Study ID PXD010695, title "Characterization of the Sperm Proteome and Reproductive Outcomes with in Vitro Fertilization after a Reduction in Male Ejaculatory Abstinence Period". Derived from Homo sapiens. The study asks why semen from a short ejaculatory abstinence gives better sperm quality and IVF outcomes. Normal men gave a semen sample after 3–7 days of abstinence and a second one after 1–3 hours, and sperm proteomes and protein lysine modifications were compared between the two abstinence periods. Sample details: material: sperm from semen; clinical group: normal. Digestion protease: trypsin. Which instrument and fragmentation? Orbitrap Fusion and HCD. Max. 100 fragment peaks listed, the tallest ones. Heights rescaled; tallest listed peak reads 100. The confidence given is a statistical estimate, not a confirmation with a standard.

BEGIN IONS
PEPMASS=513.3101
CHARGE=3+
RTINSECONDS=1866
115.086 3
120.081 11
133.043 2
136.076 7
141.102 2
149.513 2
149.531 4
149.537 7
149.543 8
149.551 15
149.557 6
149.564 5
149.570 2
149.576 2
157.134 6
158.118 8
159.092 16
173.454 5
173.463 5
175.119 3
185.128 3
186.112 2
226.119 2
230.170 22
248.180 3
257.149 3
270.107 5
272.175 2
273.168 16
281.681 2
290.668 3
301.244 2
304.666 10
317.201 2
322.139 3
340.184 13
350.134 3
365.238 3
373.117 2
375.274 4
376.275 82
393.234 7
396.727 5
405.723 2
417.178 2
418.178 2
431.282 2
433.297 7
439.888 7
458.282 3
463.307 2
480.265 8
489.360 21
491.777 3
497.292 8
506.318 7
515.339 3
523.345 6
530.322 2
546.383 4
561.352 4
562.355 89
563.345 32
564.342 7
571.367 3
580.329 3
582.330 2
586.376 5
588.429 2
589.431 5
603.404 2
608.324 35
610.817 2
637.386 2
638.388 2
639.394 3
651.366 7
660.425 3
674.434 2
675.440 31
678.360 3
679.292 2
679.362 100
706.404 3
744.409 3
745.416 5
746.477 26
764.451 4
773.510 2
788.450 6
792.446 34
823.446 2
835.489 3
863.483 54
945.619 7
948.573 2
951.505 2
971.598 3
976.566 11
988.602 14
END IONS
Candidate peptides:
* [+229.1629]-SYQALALWK[+229.1629]: secure
Modified residues: a TMT 6/10/11-plex tag on the N-terminus and a TMT 6/10/11-plex tag on K9; Chemical formula: C68[13C]8H118N14[15N]2O17; Monoisotopic mass: 1536.9070 Da; Mass error: +1.0 ppm; Share of listed intensity explained: 60%; Bonds covered: 8 of 8; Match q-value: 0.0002; Protein's organism: Homo sapiens; Observed mass: 1536.908 Da; Residues whose order the peaks leave open: none
Peak assignments: 136.076 immonium Y, 157.134 internal AL-CO, 159.092 immonium W, 185.128 internal AL, 230.170 cleaved tag, 273.168 y2-NH3^2, 281.681 y2^2, 317.201 b1, 376.275 y1, 480.265 b2, 562.355 y2, 580.329 a3, 608.324 b3, 651.366 a4, 675.440 y3, 679.362 b4, 746.477 y4, 764.451 a5, 792.446 b5, 835.489 a6, 863.483 b6, 948.573 a7, 976.566 b7